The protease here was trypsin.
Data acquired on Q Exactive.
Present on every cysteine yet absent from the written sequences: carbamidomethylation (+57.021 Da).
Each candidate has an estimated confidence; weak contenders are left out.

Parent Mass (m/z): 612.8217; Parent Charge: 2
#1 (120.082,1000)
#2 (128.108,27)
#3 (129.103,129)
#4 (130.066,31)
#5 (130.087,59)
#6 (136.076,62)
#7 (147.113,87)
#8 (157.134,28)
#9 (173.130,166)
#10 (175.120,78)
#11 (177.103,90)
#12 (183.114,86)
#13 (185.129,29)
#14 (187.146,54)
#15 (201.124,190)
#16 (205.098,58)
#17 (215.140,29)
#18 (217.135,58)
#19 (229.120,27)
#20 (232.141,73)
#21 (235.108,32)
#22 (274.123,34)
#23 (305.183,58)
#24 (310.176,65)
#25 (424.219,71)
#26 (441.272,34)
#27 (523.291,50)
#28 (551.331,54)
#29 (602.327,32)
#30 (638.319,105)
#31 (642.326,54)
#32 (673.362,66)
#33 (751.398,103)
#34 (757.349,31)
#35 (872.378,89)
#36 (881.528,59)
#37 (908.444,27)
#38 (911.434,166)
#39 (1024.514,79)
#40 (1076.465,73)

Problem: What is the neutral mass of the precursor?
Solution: Result 1223.629 Da; calc: (m/z − 1.00728) × 2.

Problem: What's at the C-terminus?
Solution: Lysine (K)

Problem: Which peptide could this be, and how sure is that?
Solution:
#1 VTLCLDFATGK	99%

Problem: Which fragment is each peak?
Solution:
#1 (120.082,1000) imm(F)
#2 (128.108,27) none
#3 (129.103,129) y(1)-H2O
#4 (130.066,31) none
#5 (130.087,59) y(1)-NH3
#6 (136.076,62) none
#7 (147.113,87) y(1)
#8 (157.134,28) none
#9 (173.130,166) a(2)
#10 (175.120,78) none
#11 (177.103,90) none
#12 (183.114,86) b(2)-H2O
#13 (185.129,29) none
#14 (187.146,54) internal TL-CO
#15 (201.124,190) b(2)
#16 (205.098,58) none
#17 (215.140,29) internal TL
#18 (217.135,58) none
#19 (229.120,27) internal LD
#20 (232.141,73) none
#21 (235.108,32) none
#22 (274.123,34) internal LC
#23 (305.183,58) y(3)
#24 (310.176,65) none
#25 (424.219,71) none
#26 (441.272,34) none
#27 (523.291,50) y(5)
#28 (551.331,54) none
#29 (602.327,32) none
#30 (638.319,105) y(6)
#31 (642.326,54) none
#32 (673.362,66) none
#33 (751.398,103) y(7)
#34 (757.349,31) none
#35 (872.378,89) none
#36 (881.528,59) none
#37 (908.444,27) none
#38 (911.434,166) y(8)
#39 (1024.514,79) y(9)
#40 (1076.465,73) none

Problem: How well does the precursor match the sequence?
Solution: That is an error of +5.6 ppm, since the calculated m/z is 612.8183.

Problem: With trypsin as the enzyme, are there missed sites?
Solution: The peptide contains none.

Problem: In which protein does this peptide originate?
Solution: Non-specific lipid transfer protein GPI-anchored 1 (LTPG1, Q9C7F7), residues 42 to 52 (not unique: other genes encoding it, 1).

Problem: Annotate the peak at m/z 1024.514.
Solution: m/z 1024.514 = y(9); the last 9 residues (LCLDFATGK), charge 1+.